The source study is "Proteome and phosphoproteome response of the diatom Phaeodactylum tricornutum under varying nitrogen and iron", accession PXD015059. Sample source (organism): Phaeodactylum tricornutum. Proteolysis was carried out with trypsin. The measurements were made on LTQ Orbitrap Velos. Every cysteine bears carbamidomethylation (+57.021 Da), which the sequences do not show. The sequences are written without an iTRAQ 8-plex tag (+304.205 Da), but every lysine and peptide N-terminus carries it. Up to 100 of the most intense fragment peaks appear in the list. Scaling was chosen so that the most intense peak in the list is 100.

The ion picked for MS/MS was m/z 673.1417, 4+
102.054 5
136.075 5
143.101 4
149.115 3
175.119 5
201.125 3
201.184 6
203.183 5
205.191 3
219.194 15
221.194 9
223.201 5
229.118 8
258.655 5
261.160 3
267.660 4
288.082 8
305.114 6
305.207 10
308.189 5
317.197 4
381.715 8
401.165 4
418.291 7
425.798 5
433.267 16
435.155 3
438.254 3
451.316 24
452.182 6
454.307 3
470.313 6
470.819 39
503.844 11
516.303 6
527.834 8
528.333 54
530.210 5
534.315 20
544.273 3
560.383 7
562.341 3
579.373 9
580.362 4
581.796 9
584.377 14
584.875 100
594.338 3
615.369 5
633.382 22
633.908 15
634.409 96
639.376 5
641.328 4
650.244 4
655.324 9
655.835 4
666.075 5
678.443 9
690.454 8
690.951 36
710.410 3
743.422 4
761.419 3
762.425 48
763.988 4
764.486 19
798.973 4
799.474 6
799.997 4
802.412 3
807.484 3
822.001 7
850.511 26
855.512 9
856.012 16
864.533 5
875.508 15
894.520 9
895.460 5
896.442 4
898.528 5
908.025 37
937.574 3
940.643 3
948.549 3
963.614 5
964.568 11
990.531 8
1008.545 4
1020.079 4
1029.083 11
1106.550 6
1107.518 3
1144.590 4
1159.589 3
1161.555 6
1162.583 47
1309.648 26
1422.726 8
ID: QTVEIDGDFLVLDGKK
Posterior probability: 99%
PTMs: only the fixed ones
Formula: C100[13C]21H201N28[15N]3O36
Share of listed intensity explained: 64%
Bonds covered: 14 of 15
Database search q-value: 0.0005
From protein: Glyceraldehyde-3-phosphate dehydrogenase (GapC1, Q9M7R4)
Order not fixed by the main ion series: G14-K15
Fragment matches: {"y1": 451.316, "y3": 940.643, "y3++": 470.819, "y4++": 528.333, "y5++": 584.875, "y6++": 634.409, "y7++": 690.951, "y8++": 764.486, "y9++": 822.001, "y10++": 850.511, "y11++": 908.025, "y12++": 964.568, "y13++": 1029.083, "b1": 433.267, "b2": 534.315, "b3": 633.382, "b4": 762.425, "b5": 875.508, "b6": 990.531, "b8": 1162.583, "b9": 1309.648, "b10": 1422.726, "y13-H2O++": 1020.079, "b2-H2O": 516.303, "b3-H2O": 615.369, "internal VE": 229.118, "internal FL": 261.160, "internal DGD": 288.082, "internal IDGD": 401.165, "imm E": 102.054}